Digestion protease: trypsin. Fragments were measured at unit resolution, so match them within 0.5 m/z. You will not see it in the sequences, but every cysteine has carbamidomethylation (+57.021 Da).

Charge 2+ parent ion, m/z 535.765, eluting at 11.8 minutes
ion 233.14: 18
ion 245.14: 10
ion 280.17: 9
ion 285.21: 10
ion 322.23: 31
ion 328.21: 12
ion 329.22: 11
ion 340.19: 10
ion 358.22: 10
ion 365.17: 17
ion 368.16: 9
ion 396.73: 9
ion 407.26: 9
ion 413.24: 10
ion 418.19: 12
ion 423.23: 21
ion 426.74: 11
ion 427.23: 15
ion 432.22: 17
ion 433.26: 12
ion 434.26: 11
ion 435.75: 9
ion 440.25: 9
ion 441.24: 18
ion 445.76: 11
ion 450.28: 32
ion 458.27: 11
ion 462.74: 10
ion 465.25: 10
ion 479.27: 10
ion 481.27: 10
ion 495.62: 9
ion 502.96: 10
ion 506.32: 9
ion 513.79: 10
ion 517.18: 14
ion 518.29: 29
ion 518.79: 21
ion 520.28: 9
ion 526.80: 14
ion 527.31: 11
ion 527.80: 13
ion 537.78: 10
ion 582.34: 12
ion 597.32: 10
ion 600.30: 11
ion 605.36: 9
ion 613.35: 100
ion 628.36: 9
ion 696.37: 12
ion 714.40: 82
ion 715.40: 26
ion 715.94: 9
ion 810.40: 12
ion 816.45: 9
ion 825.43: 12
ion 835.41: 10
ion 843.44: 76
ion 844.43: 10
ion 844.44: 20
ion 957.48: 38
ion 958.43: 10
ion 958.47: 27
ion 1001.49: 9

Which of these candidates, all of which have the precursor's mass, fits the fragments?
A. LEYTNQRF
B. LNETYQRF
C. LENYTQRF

Final answer: B, LNETYQRF.

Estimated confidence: secure
Annotated peaks:
- y2, 322.23
- b3-NH3, 340.19
- y3-H2O, 432.22
- b4-H2O, 440.25
- b4-NH3, 441.24
- y3, 450.28
- b4, 458.27
- y7++, 479.27
- precursor-H2O++, 526.80
- y4, 613.35
- y5-H2O, 696.37
- y5, 714.40
- y5 iso1, 715.40
- y6-H2O, 825.43
- y6, 843.44
- y6 iso1, 844.43
- y7, 957.48
- y7 iso1, 958.43